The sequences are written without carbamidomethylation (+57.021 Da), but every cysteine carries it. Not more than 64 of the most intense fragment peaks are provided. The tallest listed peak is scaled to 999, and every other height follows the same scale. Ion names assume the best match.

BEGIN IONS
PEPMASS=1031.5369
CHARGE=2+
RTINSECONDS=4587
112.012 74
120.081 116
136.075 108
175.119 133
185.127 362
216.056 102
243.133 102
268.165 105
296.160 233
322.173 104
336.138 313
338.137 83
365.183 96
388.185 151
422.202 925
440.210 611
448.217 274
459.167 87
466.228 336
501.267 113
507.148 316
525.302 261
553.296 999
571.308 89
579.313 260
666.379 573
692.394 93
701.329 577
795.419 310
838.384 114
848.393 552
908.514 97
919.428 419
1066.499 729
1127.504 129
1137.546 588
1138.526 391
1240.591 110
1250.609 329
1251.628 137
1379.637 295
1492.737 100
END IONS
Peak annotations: y1 +R[Label:13C(6)15N(4)] at 185.127, y6 at 701.329, y7 +F at 848.393, y8 +A at 919.428, y9 +F at 1066.499, y10 +A at 1137.546, y11 +L at 1250.609, y13 +LE at 1492.737, b3-NH3 at 296.160, b5-NH3 at 440.210, b6-NH3 at 553.296, b7-NH3 at 666.379, b8-NH3 at 795.419, b9-NH3 at 908.514, int LE at 243.133, imm. F at 120.081
Putative IDs:
- QLASGLLELAFAFGGLCER[Label:13C(6)15N(4)], 0.90
Formula: C86[13C]6H146N20[15N]4O27S
Monoisotopic mass: 2061.0593 Da
Precursor mass error: -0.0 ppm
Protein: DNA-dependent protein kinase catalytic subunit (PRKDC, P78527)
Precursor neutral mass: 2061.059 Da

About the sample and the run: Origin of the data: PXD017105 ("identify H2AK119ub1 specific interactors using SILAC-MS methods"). Biological source: Homo sapiens. Sample conditions: strain: HEK293T; material: nuclear extract pull-down; extract: mononucleosome pull-down, in-gel digest; bait: H2AK119ub1 mononucleosome and unmodified H2A mononucleosome mixed. The sample was digested using trypsin. Peptides were fragmented with HCD and the spectra were recorded on Q Exactive.